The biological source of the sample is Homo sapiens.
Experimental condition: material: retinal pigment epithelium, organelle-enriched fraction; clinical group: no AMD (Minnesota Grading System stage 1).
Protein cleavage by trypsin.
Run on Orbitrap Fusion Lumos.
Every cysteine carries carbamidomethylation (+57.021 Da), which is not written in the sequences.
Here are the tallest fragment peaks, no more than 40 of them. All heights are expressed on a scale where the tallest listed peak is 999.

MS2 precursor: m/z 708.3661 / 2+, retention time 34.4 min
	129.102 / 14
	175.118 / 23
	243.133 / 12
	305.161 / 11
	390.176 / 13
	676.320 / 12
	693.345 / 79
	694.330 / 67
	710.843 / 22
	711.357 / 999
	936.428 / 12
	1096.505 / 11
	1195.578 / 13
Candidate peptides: not identified
Precursor neutral mass: 1414.718 Da